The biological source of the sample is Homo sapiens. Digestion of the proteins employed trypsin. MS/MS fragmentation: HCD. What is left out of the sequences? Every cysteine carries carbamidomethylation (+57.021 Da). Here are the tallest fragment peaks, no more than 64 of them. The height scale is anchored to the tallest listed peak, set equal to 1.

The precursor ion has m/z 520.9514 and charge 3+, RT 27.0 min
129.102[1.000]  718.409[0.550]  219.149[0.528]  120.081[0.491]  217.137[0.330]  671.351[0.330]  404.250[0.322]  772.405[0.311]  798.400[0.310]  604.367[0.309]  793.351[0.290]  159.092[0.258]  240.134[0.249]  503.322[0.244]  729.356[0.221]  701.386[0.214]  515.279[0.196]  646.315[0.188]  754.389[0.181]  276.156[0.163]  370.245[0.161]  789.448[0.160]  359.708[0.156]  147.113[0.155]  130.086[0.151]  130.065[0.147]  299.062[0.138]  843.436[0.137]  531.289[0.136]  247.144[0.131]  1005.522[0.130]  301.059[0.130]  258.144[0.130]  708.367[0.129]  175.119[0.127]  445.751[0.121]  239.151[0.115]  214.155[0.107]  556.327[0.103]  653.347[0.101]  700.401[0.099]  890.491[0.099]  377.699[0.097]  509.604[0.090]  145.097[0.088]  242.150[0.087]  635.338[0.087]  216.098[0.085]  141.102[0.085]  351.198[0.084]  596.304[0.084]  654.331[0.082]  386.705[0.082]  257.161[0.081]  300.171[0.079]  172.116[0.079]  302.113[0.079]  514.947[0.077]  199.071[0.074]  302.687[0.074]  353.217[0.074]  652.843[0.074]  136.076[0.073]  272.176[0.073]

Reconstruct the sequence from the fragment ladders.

The precursor m/z of 520.9514 at charge 3+ translates to a neutral mass of 1559.832 Da.

Starting from water plus a proton (19.018), the y series reads from the C-terminus:
y1 147.113: +128.095 = K
y2 276.156: +129.043 = E
y3 404.250: +128.094 = K
y4 503.322: +99.072 = V
y5 604.367: +101.045 = T
y6 718.409: +114.042 = N
y7 789.448: +71.039 = A
y8 890.491: +101.043 = T
y9 1005.522: +115.031 = D
Difference between MH+ and the last y ion: 555.32 = an unread stretch

The b ladder begins at 1.007 (a proton) and is read from the N-terminus:
b2 257.161: +256.154 = a gap that fits K + Q (order open)
b3 370.245: +113.084 = L/I
b4 556.327: +186.082 = W
b5 671.351: +115.024 = D
b6 772.405: +101.054 = T
b7 843.436: +71.031 = A

Putting the steps together: (256.154 Da)LWDTANTVKEK. This is not a full sequence. I and L are not distinguished.

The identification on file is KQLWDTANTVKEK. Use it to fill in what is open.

KQ weighs 256.154, for the gap of 256.154.
Whole peptide: calculated 1559.831 Da, measured 1559.832.

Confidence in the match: 99%
Peak identities: {"y(1)": 147.113, "y(2)": 276.156, "y(3)": 404.250, "y(4)": 503.322, "y(5)": 604.367, "y(5)++": 302.687, "y(6)": 718.409, "y(6)++": 359.708, "y(7)": 789.448, "y(8)": 890.491, "y(8)++": 445.751, "y(9)": 1005.522, "y(10)++": 596.304, "y(11)++": 652.843, "b(2)": 257.161, "b(3)": 370.245, "b(4)": 556.327, "b(5)": 671.351, "b(6)": 772.405, "b(6)++": 386.705, "b(7)": 843.436, "y(1)-H2O": 129.102, "y(1)-NH3": 130.086, "y(2)-H2O": 258.144, "y(6)-H2O": 700.401, "y(6)-NH3": 701.386, "y(6)-NH3++": 351.198, "y(12)-NH3++": 708.367, "b(2)-H2O": 239.151, "b(2)-NH3": 240.134, "b(2)-H2O++": 120.081, "b(3)-NH3": 353.217, "b(5)-H2O": 653.347, "b(5)-NH3": 654.331, "b(6)-H2O": 754.389, "b(6)-H2O++": 377.699, "precursor-H2O+++": 514.947, "precursor-NH3+++": 515.279, "int(QL-CO)": 214.155, "int(NT)": 216.098, "int(QL)": 242.150, "int(LW-CO)": 272.176, "int(LW)": 300.171, "int(WD)": 302.113, "immonium W": 159.092}